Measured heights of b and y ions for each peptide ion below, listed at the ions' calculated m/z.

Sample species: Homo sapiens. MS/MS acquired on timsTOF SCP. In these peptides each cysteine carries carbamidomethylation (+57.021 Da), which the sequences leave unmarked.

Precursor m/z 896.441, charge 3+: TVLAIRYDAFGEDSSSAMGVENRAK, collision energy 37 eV
314.207 -> 45 [b(3)+]
617.337 -> 38 [y(5)+]
654.430 -> 45 [b(6)+]
716.405 -> 56 [y(6)+]
769.349 -> 100 [y(15)++]
773.426 -> 90 [y(7)+]
904.467 -> 55 [y(8)+]
932.520 -> 70 [b(8)+]
1062.536 -> 61 [y(10)+]
1244.100 -> 33 [y(23)++]

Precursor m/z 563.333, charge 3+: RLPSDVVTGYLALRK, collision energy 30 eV
334.690 -> 55 [b(6)++]
434.748 -> 63 [b(8)++]
454.277 -> 48 [b(4)+]
461.279 -> 100 [y(8)++]
487.335 -> 55 [y(4)+]
569.304 -> 55 [b(5)+]
600.419 -> 68 [y(5)+]
661.377 -> 23 [y(12)++]
668.373 -> 61 [b(6)+]
763.482 -> 48 [y(6)+]
767.441 -> 52 [b(7)+]
820.504 -> 56 [y(7)+]
868.489 -> 56 [b(8)+]
921.552 -> 56 [y(8)+]
925.510 -> 17 [b(9)+]

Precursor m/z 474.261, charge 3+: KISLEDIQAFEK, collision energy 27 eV
276.155 -> 34 [y(2)+]
329.218 -> 47 [b(3)+]
423.224 -> 86 [y(3)+]
442.302 -> 88 [b(4)+]
494.261 -> 74 [y(4)+]
571.345 -> 58 [b(5)+]
622.320 -> 51 [y(5)+]
686.372 -> 100 [b(6)+]
799.456 -> 44 [b(7)+]
850.430 -> 36 [y(7)+]
927.515 -> 48 [b(8)+]

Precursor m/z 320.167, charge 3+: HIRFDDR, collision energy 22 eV
251.150 -> 72 [b(2)+]
290.146 -> 94 [y(2)+]
405.173 -> 78 [y(3)+]
411.217 -> 100 [y(6)++]
552.241 -> 69 [y(4)+]

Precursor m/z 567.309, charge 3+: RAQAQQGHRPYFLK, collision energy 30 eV
356.204 -> 48 [b(3)+]
407.265 -> 39 [y(3)+]
427.241 -> 41 [b(4)+]
480.774 -> 53 [y(7)++]
509.285 -> 16 [y(8)++]
517.274 -> 34 [b(9)++]
555.300 -> 60 [b(5)+]
565.800 -> 76 [b(10)++]
637.344 -> 50 [y(10)++]
647.332 -> 86 [b(11)++]
667.381 -> 43 [y(5)+]
683.358 -> 60 [b(6)+]
720.866 -> 100 [b(12)++]
740.380 -> 28 [b(7)+]
777.408 -> 72 [b(13)++]
823.482 -> 30 [y(6)+]
877.439 -> 19 [b(8)+]
960.541 -> 38 [y(7)+]

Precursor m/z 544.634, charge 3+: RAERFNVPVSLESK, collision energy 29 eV
234.145 -> 67 [y(2)+]
363.187 -> 35 [y(3)+]
437.238 -> 55 [b(7)++]
513.289 -> 22 [b(4)+]
535.299 -> 89 [b(9)++]
560.306 -> 60 [y(10)++]
563.304 -> 41 [y(5)+]
578.815 -> 72 [b(10)++]
635.357 -> 98 [b(11)++]
662.372 -> 61 [y(6)+]
699.878 -> 100 [b(12)++]
743.394 -> 41 [b(13)++]
759.425 -> 42 [y(7)+]
774.401 -> 85 [b(6)+]

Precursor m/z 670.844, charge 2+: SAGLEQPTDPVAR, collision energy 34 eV
216.098 -> 33 [b(3)+]
329.182 -> 37 [b(4)+]
442.277 -> 91 [y(4)+]
458.225 -> 100 [b(5)+]
586.283 -> 53 [b(6)+]
658.352 -> 42 [y(6)+]
755.405 -> 56 [y(7)+]
883.463 -> 46 [y(8)+]